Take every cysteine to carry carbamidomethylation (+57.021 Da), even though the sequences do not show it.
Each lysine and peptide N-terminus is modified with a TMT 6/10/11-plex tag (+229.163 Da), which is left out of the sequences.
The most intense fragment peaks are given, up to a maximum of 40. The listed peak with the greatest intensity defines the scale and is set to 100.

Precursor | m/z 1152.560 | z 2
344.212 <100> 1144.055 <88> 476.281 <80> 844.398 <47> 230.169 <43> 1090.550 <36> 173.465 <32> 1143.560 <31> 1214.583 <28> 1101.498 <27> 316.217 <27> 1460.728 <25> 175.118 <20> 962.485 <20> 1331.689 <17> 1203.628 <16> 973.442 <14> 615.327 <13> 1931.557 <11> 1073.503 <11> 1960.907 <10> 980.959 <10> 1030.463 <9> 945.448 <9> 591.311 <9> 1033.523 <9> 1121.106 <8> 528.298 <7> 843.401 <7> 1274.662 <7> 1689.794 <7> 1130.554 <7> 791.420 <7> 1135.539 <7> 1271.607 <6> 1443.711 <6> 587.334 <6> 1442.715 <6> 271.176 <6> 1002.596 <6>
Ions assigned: y1 175.118 | y4 476.281 | y5 591.311 | y7 791.420 | y9 962.485 | y10 1033.523 | y11 1090.550 | y12 1203.628 | y13 1274.662 | y14 1331.689 | y15 1460.728 | y17 1689.794 | y20 1960.907 | y20++ 980.959 | b1 344.212 | b3 528.298 | b4 615.327 | b6 844.398 | b7 973.442 | b8 1030.463 | b9 1101.498 | b10 1214.583 | b11 1271.607 | y2-NH3 271.176 | y9-NH3 945.448 | y15-H2O 1442.715 | y15-NH3 1443.711 | a1 316.217 | a4 587.334 | a9 1073.503 | precursor-H2O++ 1143.560 | precursor-NH3++ 1144.055 | intact tag 230.169
Likeliest peptide: NPSSNDEGALGAGNSIDSTLR (0.99)
Chemical formula: C90[13C]4H155N28[15N]O38 | Share of listed intensity explained: 91% | Bond coverage: 14 of 20 | Order taken from the database: P2-S3, N5-D6, G13-N14, S15-I16, S18-L20

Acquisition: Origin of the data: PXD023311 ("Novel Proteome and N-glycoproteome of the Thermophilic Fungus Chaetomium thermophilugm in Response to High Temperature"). The sample was sourced from Thermochaetoides thermophila. Conditions of this sample: strain: CGMCC 3.17990; material: mycelium; medium: CCM medium; time: 3 days growth; temperature: 30, 50 and 55 °C mixed in one TMT set; fraction: 6. Protease used: trypsin. Fragmentation: HCD; instrument: Q Exactive Plus.